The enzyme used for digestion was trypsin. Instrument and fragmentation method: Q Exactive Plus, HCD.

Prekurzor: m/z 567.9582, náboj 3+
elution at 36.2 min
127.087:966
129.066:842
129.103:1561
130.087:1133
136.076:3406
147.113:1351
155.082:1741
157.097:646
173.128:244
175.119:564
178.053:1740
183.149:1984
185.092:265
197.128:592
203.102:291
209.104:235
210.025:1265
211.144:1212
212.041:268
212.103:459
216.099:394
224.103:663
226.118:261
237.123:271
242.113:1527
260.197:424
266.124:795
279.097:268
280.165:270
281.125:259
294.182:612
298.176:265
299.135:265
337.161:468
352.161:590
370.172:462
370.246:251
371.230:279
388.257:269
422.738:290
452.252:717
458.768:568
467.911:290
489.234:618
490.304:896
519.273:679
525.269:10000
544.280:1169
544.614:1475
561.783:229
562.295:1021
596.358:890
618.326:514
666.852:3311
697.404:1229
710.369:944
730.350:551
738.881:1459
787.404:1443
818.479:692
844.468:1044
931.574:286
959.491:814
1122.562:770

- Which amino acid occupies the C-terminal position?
  The residue is lysine (K).

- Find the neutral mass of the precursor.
  Computed: 1700.853 Da. Method: (m/z − 1.00728) × 3.

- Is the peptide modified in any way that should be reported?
  None to report.

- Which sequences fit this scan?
  AGPGSPLYDFTAHQLK
Estimated probability: 99%
Alternative assignments: none

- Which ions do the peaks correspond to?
  525.269: y14+++
136.076: immonium Y
666.852: y11++
129.103: y1-H2O
242.113: internal PGS
544.614: y15+++ isotope
738.881: y13++
787.404: y14++
147.113: y1
697.404: y6
544.280: y15+++
130.087: y1-NH3
844.468: y7
562.295: b7-H2O
710.369: y12++
596.358: y5
129.066: b2
959.491: y8
1122.562: y9
452.252: internal PGSPL
224.103: internal PGS-H2O
489.234: internal PLYD
352.161: b5-H2O
618.326: y10++
337.161: internal AHQ
370.172: b5
212.103: internal GPG
260.197: y2
422.738: y7++
371.230: y3-NH3
280.165: internal SPL-H2O
388.257: y3
298.176: internal SPL
299.135: internal GPGS
226.118: b3
370.246: y3-H2O
561.783: y9++